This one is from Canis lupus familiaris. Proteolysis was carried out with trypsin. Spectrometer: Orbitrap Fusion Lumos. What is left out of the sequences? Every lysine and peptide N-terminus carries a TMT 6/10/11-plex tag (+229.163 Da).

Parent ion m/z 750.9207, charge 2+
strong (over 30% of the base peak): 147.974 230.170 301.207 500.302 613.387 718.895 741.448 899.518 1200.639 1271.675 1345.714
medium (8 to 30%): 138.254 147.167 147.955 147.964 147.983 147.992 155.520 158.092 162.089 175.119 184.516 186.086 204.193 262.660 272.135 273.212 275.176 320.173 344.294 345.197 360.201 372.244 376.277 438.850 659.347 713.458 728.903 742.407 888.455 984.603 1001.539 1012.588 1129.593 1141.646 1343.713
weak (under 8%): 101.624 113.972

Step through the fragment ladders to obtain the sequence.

Neutral precursor mass: 1499.827 Da, from m/z 750.9207 at charge 2+.

y series, C-terminal residue first, counted from water plus a proton (19.018):
y1 175.119: +156.101 = R
y3 360.201: +185.082 = a mass that would fit A + N, or G + Q
y? 659.347: +299.146 = a mass that would fit L/I + W
y? 888.455: +229.108 = a mass that would fit Q + T
y? 1001.539: +113.084 = L/I
y? 1129.593: +128.054 = Q
y? 1200.639: +71.046 = A
MH+ exceeds the last y ion by 300.20, corresponding to A with the terminal +229.16

The b-ion series, read from the N-terminus, with a start of 1.007 (one proton):
b1 301.207: +300.200 = A with the terminal +229.16
b2 372.244: +71.037 = A
b3 500.302: +128.058 = Q
b4 613.387: +113.085 = L/I
b5 741.448: +128.061 = Q
b7 899.518: +158.070 = a mass that would fit A + S, or G + T
b8 1012.588: +113.070 = L/I
b9 1141.646: +129.058 = E
Last b -> MH+ - H2O (whole peptide): 341.18 = an open gap

From b 741.448, y 659.347 and the neutral mass: 101.05 = T
From b 899.518, y 659.347 and the neutral mass: 57.02 = G

Sequence with mass gaps: AAQLQTGLE<185.082>R. Any L could be I.

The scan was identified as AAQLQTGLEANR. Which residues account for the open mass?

185.082 = AN (calculated 185.080)
Calculated mass 1499.826 Da; observed 1499.827 Da.

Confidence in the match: 99%
Fragment annotation: y1 175.12, y3 360.20, y6 659.35, y8 888.46, y9 1001.54, y10 1129.59, y11 1200.64, b1 301.21, b2 372.24, b3 500.30, b4 613.39, b5 741.45, b7 899.52, b8 1012.59, b9 1141.65, y1-NH3 158.09, y2-NH3 272.14, a1 273.21, a8 984.60, parent-NH3^2 742.41, AN internal 186.09, tag ion 230.17